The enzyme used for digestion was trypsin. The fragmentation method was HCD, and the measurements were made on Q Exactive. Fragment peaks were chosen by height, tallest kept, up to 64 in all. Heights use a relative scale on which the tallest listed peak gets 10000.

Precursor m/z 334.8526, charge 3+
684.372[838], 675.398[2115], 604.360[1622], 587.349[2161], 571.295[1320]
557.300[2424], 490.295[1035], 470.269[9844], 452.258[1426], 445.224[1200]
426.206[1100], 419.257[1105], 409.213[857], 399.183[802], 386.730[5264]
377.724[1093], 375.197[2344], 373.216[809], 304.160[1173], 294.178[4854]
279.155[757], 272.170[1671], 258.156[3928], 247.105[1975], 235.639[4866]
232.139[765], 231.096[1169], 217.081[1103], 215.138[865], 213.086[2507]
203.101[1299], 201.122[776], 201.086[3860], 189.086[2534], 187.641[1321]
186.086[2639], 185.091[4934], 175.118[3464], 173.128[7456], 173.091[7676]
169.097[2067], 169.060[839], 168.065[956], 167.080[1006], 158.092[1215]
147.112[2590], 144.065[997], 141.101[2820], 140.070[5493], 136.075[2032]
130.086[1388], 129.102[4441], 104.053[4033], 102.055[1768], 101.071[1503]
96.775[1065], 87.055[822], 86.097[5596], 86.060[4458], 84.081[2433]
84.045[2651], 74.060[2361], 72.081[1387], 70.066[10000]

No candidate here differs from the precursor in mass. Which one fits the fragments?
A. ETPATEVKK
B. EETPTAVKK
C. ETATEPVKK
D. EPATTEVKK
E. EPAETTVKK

Answer: A, ETPATEVKK.

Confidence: almost certain
Assigned peaks: 70.07: imm. P, 72.08: imm. V, 74.06: y1 2+, 84.05: imm. E-H2O, 84.08: imm. K-NH3, 102.06: a1, 129.10: y1-H2O, 130.09: y1-NH3, 147.11: y1, 187.64: y3 2+, 203.10: a2, 213.09: b2-H2O, 231.10: b2, 258.16: y7 3+, 377.72: y7-H2O 2+, 386.73: y7 2+, 399.18: b4, 604.36: y5, 675.40: y6